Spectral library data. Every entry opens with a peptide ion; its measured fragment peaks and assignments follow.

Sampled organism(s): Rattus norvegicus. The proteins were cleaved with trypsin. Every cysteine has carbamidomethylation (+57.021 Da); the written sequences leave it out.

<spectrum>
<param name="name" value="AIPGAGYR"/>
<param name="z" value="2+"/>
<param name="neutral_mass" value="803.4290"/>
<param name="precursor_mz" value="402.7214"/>
<mzs>101.071 102.055 103.054 110.071 112.087 113.071 115.086 116.070 119.049 120.081 127.086 129.066 129.102 130.086 130.097 136.075 147.112 155.081 157.097 157.108 157.133 158.092 175.118 181.060 183.112 185.128 186.087 187.107 193.097 198.123 199.017 199.071 200.138 206.092 209.055 221.091 226.081 226.118 244.092 245.123 255.144 262.150 278.148 283.139 294.144 310.660 321.154 338.181 349.149 370.170 375.233 378.176 387.197 395.202 418.207 431.233 446.202 446.270 449.211 463.228 466.239 488.223 506.233 523.260 543.286 559.354 560.281 602.301 603.285 620.312 658.313</mzs>
<intensities>2 2 1 8 4 2 4 3 1 20 10 2 7 3 1 15 3 19 1 1 54 10 28 2 2 7 2 2 6 2 1 1 1 1 1 2 4 8 1 2 2 3 1 4 4 25 8 2 2 2 5 6 3 8 6 1 2 6 2 2 20 3 7 100 3 2 2 1 4 38 3</intensities>
<assignment>"int(GA-CO)" "" "" "" "imm. R-NH3" "" "" "" "" "" "int(PG-CO)" "int(GA)" "" "" "" "imm. Y" "" "int(PG)" "" "y1-H2O" "a2" "y1-NH3" "y1" "" "" "b2" "int(GAG)" "" "int(GY-CO)" "" "" "" "" "" "" "int(GY)" "" "int(PGA)" "" "" "" "" "" "int(PGAG)" "" "y6++" "y2-NH3" "y2" "int(GAGY)" "" "" "y3-NH3" "" "y3" "" "" "int(PGAGY)" "" "y4-NH3" "" "y4" "" "y5-NH3" "y5" "" "" "" "" "y6-NH3" "y6" ""</assignment>
</spectrum>
Posterior probability: 99%

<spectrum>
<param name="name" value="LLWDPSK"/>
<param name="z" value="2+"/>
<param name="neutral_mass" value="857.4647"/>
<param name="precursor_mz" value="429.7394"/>
<mzs>101.071 102.055 103.054 110.071 114.066 116.071 119.081 120.081 128.071 129.102 130.049 130.065 130.086 131.118 132.080 133.043 136.075 141.102 143.118 147.112 150.077 156.076 157.097 158.092 159.076 159.091 159.112 166.086 167.055 167.117 170.060 171.148 175.118 176.106 177.054 179.048 179.069 185.091 192.101 195.112 199.180 201.123 203.102 208.952 216.133 221.128 225.097 226.117 227.174 234.054 234.144 237.123 239.113 240.133 251.149 294.180 295.205 302.113 313.186 322.186 331.196 331.226 338.181 345.223 359.027 376.197 411.180 416.260 440.505 446.224 502.238 515.328 519.266 617.202 632.303 728.234</mzs>
<intensities>20 8 7 83 89 5 8 73 4 36 8 11 29 7 6 7 30 7 5 38 7 6 7 7 6 19 6 3 10 3 9 8 20 9 5 8 8 15 8 9 57 6 7 11 8 19 6 4 7 9 31 60 5 6 5 6 7 5 13 7 100 7 5 6 26 6 5 18 5 10 5 8 12 5 18 5</intensities>
<assignment>"" "" "" "" "" "" "" "" "" "y1-H2O" "" "" "y1-NH3" "" "" "" "" "" "" "y1" "" "" "" "" "" "imm. W" "" "" "" "" "" "" "" "" "" "" "" "" "" "" "a2" "" "" "" "y2-H2O" "" "" "" "b2" "" "y2" "" "" "" "" "" "" "" "y3-H2O" "" "y3" "" "" "" "" "" "" "" "" "y4" "" "" "" "" "y5" ""</assignment>
</spectrum>
Posterior probability: 99%

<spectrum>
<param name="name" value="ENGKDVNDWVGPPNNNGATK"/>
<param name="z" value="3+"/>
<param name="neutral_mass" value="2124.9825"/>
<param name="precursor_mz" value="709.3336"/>
<mzs>101.071 102.055 107.049 110.071 112.051 112.087 113.059 114.066 115.087 116.071 120.081 122.071 126.055 127.039 127.087 129.066 129.102 130.050 130.065 130.086 132.081 136.076 138.055 143.081 143.118 147.076 147.113 155.081 156.077 159.091 159.113 167.092 171.076 172.071 173.092 173.128 175.119 181.060 183.149 185.092 186.124 187.071 187.086 187.107 189.086 199.071 200.139 201.123 212.103 213.087 213.123 214.155 215.139 217.082 226.082 226.118 228.134 229.118 230.077 230.113 240.098 241.082 242.149 244.129 244.165 248.160 258.123 262.118 262.139 283.140 331.140 349.150 361.182 376.219 394.171 408.204 444.172 456.730 457.723 490.263 515.732 516.232 526.225 532.255 568.307 604.305 613.331 625.292 666.347 692.326 718.344 798.372 815.401 816.393 854.362 855.354 872.369 912.453 952.450 969.473</mzs>
<intensities>16 27 6 29 5 6 5 67 6 12 18 5 10 5 45 8 58 11 44 14 11 23 5 6 6 8 26 29 8 100 16 6 8 6 9 6 20 5 5 5 5 5 9 11 5 7 6 6 12 6 8 13 5 7 9 10 7 6 10 5 6 9 12 11 6 9 6 6 12 4 9 5 5 8 7 8 5 24 5 7 5 6 8 6 6 5 6 9 10 5 6 6 35 25 9 6 15 17 7 33</intensities>
<assignment>"" "a1" "" "" "" "" "" "" "" "y2-NH3++" "" "" "" "" "" "" "y1-H2O" "" "" "y1-NH3" "" "" "" "" "" "" "y1" "" "" "imm. W" "" "" "" "" "" "" "" "" "" "" "" "" "" "" "" "" "" "" "int(GAT-H2O)" "" "" "" "" "" "b2-H2O" "" "" "" "" "int(GAT)" "" "" "" "" "" "y2" "" "" "" "" "" "" "" "y4" "" "y8++" "int(DVND)" "y9++" "" "y5" "" "" "b5-H2O" "" "" "y6" "" "b6-H2O" "" "" "y7" "y8-NH3" "y8" "" "b8-H2O" "b8-NH3" "b8" "y9" "y10-NH3" "y10"</assignment>
</spectrum>
Posterior probability: 99%